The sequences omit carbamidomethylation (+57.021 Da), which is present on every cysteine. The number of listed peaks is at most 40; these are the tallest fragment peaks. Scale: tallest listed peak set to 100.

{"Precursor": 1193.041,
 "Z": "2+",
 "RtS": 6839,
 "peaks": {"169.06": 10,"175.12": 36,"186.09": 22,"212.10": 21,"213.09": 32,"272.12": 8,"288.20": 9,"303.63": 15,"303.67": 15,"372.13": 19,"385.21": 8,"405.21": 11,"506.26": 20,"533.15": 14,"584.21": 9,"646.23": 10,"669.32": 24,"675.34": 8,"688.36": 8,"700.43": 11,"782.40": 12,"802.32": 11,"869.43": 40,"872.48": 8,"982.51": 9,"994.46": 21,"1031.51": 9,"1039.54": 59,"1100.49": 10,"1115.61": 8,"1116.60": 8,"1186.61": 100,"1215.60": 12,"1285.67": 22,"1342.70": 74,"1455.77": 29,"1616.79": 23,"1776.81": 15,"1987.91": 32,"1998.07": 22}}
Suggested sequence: ANPDPN(deam)CCLGVFGLSLYTTER 70%
Measured neutral mass: 2384.067 Da
Ion assignments: y1 +R at 175.12; y3 +TE at 405.21; y4 +T at 506.26; y5 +Y at 669.32; y6 +L at 782.40; y7 +S at 869.43; y8 +L at 982.51; y9 +G at 1039.54; y10 +F at 1186.61; y11 +V at 1285.67; y12 +G at 1342.70; y13 +L at 1455.77; y17 at 1987.91; y17++ at 994.46; y19++ +PD at 1100.49; b2 +AN at 186.09; b2-NH3 at 169.06; NP internal at 212.10; PD internal at 213.09; PN(deam)CC internal at 533.15; PN(deam)CCL internal at 646.23

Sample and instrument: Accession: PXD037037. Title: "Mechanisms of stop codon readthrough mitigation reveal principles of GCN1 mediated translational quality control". The study covers Caenorhabditis elegans and Homo sapiens. Digestion enzyme: trypsin. How were the spectra acquired? On Q Exactive HF, using HCD.